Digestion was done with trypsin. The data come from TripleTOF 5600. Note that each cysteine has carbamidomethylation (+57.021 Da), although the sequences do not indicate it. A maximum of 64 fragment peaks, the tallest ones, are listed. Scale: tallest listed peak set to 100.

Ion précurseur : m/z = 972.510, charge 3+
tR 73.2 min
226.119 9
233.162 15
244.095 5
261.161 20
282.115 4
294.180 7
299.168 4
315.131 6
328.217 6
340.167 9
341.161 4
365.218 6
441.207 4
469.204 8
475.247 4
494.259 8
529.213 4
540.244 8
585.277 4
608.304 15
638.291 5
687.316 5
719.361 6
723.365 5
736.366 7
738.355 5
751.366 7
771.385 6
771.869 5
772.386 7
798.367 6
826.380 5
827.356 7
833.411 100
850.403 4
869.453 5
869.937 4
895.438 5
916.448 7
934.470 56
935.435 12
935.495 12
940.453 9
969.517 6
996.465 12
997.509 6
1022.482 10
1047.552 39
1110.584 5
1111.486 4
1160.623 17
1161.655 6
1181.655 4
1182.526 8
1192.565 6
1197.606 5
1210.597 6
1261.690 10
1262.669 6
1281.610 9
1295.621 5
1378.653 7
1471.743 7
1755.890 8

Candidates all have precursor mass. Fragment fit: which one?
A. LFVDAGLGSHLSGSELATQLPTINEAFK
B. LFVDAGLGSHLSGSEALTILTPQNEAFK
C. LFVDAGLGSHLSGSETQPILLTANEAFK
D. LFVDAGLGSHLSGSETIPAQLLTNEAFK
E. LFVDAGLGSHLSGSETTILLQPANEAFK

B (LFVDAGLGSHLSGSEALTILTPQNEAFK).

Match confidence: 99%
Peak assignments: 294.180 y2; 365.218 y3; 494.259 y4; 608.304 y5; 736.366 y6; 833.411 y7; 934.470 y8; 1047.552 y9; 1160.623 y10; 1261.690 y11; 261.161 b2; 475.247 b4; 997.509 b10; 1110.584 b11; 1197.606 b12; 771.385 b16²⁺; 1755.890 b18; 916.448 y8-H2O; 869.453 b18-H2O²⁺; 233.162 a2; 969.517 a10; 226.119 internal PQ; 244.095 internal NE; 315.131 internal NEA; 441.207 internal TPQN; 469.204 internal PQNE; 540.244 internal PQNEA